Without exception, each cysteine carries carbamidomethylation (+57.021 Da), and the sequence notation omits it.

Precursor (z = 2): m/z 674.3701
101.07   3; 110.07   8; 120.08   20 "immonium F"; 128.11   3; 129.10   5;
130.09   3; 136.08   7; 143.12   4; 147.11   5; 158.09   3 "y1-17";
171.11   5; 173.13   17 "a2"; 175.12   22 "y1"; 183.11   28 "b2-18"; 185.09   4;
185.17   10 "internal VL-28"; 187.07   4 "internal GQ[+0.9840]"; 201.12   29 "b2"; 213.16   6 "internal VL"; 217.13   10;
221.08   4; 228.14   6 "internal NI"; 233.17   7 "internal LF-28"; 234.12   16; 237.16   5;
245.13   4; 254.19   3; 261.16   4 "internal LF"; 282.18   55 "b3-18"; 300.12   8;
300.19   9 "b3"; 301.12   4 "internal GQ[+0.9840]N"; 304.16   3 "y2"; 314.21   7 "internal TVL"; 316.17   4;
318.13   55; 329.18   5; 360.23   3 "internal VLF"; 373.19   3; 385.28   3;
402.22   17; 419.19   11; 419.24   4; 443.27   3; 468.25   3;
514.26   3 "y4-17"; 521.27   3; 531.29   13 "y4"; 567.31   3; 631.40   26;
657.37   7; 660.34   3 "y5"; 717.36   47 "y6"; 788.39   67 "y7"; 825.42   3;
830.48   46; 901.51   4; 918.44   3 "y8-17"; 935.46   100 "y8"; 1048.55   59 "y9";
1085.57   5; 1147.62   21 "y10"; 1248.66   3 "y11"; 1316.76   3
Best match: VTVLFAGQ[+0.9840]NIER
Assignment confidence: firm
Modifications: deamidation on Q8; Elemental formula: C60H98N16O19; Error: +4.6 ppm

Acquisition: In terms of species, the sample is from Homo sapiens. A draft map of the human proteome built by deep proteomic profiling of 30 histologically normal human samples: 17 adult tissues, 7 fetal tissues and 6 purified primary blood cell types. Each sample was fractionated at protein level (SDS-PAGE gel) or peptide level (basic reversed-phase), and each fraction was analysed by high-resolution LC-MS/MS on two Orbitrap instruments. Sample conditions: clinical group: histologically normal; time: adult; material: heart; extract: basic reversed-phase peptide fractionation; method: basic reversed-phase fractionation, LTQ Orbitrap Velos; fraction: 20. Protein digestion was performed with trypsin. Fragmentation used: HCD.